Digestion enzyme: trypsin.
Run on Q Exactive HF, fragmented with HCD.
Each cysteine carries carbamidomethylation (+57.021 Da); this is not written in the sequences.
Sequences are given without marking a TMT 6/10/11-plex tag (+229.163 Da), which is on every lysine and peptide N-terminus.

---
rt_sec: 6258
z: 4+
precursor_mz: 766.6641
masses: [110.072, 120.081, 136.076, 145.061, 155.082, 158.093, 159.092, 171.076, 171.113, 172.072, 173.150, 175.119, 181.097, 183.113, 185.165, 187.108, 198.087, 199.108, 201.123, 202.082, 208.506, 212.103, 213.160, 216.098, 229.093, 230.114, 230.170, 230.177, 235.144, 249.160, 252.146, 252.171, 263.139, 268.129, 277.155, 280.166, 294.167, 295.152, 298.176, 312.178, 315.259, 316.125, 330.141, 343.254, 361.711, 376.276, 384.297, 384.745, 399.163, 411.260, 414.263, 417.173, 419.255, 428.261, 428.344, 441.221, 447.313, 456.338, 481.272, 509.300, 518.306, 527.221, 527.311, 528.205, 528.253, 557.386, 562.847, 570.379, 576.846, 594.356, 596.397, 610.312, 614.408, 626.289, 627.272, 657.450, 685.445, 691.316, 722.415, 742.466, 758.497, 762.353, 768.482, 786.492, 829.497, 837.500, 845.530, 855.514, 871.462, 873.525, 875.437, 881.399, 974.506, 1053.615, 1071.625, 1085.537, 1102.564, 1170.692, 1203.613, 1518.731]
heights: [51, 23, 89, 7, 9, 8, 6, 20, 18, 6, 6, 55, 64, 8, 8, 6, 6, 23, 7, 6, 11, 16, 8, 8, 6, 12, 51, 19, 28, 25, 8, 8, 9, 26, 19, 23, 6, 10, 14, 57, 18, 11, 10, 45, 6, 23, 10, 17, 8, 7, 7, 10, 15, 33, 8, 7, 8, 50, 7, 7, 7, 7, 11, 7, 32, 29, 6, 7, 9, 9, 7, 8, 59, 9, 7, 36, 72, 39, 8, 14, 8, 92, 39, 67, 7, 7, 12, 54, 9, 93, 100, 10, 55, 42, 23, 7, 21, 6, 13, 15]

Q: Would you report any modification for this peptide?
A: Negative.

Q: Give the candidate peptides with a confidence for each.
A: LITGATSPTVLYVSGGNTQVIAYSEHR
Confidence: 99%

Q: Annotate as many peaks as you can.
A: 175.119 = y1; 312.178 = y2; 441.221 = y3; 528.253 = y4; 691.316 = y5; 762.353 = y6; 875.437 = y7; 974.506 = y8; 1102.564 = y9; 1203.613 = y10; 1518.731 = y14; 343.254 = b1; 456.338 = b2; 557.386 = b3; 614.408 = b4; 685.445 = b5; 786.492 = b6; 873.525 = b7; 1071.625 = b9; 1170.692 = b10; 158.093 = y1-17; 294.167 = y2-18; 295.152 = y2-17; 1085.537 = y9-17; 596.397 = b4-18; 768.482 = b6-18; 855.514 = b7-18; 1053.615 = b9-18; 315.259 = a1; 428.344 = a2; 657.450 = a5; 758.497 = a6; 845.530 = a7; 145.061 = int SG; 171.113 = int PT-28; 172.072 = int GN; 181.097 = int PT-18; 183.113 = int TV-18; 185.165 = int VL-28; 187.108 = int VS; 198.087 = int NT-18; 199.108 = int PT; 201.123 = int TV; 202.082 = int SGG; 212.103 = int TQ-18; 213.160 = int VL; 216.098 = int NT; 229.093 = int GGN; 230.114 = int TQ; 235.144 = int YV-28; 249.160 = int LY-28; 263.139 = int YV; 277.155 = int LY; 280.166 = int PTV-18; 298.176 = int PTV; 316.125 = int SGGN; 330.141 = int GGNT; 411.260 = int PTVL; 110.072 = Imm-H; 136.076 = Imm-Y; 230.170 = intact tag

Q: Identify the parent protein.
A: tRNA N6-adenosine threonylcarbamoyltransferase (OSGEP, Q9NPF4), residues 119 to 145.

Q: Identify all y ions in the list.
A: y1, y2, y3, y4, y5, y6, y7, y8, y9, y10 and y14.

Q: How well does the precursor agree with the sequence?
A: A theoretical m/z of 766.6633 puts the error at +1.1 ppm.

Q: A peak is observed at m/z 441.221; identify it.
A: It is y3 at m/z 441.221: the last 3 residues (EHR), charge 1+.